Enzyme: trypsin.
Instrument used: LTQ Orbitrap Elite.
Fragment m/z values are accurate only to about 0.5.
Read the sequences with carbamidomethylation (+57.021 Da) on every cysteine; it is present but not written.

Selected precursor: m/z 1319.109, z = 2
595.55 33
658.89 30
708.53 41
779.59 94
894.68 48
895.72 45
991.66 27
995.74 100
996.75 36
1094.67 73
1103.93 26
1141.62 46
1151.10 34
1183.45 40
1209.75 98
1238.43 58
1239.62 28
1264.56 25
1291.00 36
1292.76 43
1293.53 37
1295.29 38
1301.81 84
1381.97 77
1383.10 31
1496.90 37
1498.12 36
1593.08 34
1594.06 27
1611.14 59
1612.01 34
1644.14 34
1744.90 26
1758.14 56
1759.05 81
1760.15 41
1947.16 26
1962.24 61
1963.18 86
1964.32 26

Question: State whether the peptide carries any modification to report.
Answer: None to report.

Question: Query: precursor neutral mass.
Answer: 2636.203 Da, i.e. (m/z − 1.00728) × 2.

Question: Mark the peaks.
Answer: {"y5+": 595.55, "y6+": 708.53, "y7+": 779.59, "y8+": 894.68, "y9+": 995.74, "y10+": 1094.67, "y11+": 1209.75, "y13+": 1381.97, "y14+": 1496.90, "y15+": 1611.14, "y16+": 1758.14, "y18+": 1962.24, "b11+": 1141.62, "y9+ isotope": 996.75, "y13+ isotope": 1383.10, "y15+ isotope": 1612.01, "y18+ isotope": 1963.18}

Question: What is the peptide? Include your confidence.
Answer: ASTVDAMGFFNDATDVTDALGYVTR - 0.99

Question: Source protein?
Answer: Collagen alpha-1(VI) chain (A0A480QX91), residues 1022 to 1046; the same sequence is also encoded elsewhere (other genes: 6).

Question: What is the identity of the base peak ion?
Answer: m/z 995.74 = y9+; the last 9 residues (TDALGYVTR), charge 1+.